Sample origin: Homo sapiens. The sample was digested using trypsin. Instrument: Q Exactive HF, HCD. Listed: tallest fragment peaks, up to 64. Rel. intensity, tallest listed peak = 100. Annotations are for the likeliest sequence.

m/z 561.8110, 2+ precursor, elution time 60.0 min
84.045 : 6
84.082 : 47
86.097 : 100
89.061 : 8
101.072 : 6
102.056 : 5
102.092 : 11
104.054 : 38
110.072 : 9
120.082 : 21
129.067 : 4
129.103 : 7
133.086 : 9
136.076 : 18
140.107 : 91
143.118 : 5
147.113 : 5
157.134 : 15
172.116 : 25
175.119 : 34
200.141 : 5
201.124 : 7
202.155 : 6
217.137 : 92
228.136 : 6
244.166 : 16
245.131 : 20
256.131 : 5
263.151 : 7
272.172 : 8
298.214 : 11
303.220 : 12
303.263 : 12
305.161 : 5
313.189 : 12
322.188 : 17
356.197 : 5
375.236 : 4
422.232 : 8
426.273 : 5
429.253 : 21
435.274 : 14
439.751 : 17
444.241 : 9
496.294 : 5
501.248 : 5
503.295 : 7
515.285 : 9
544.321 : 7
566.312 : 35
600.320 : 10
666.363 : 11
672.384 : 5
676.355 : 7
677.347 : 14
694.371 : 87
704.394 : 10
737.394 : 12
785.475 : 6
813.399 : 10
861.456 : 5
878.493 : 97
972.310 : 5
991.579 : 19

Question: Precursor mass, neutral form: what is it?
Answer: 1121.607 Da, calculated as (m/z − 1.00728) × 2.

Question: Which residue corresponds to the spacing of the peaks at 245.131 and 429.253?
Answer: Gap 184.122: lysine (K) with propionylation, residue mass 184.121.

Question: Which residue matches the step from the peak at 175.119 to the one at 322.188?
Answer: gap=147.069; residue=phenylalanine (F); residue mass=147.068

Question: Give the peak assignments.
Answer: y1 at 175.119, y2 at 322.188, y3 at 435.274, y4 at 566.312, y5 at 694.371, y6 at 878.493, y6 2+ at 439.751, y7 at 991.579, y7 2+ at 496.294, b2 at 245.131, b3 at 429.253, y2-NH3 at 305.161, y5-NH3 at 677.347, a2 at 217.137, internal LK[Propionyl] at 298.214, internal K[Propionyl]Q at 313.189, internal LK[Propionyl]Q at 426.273, immonium Q-NH3 at 84.045, immonium L/I at 86.097, immonium Q at 101.072, immonium M at 104.054, immonium F at 120.082

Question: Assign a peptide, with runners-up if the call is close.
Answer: MLK[Propionyl]QMLFR
P(correct): 0.90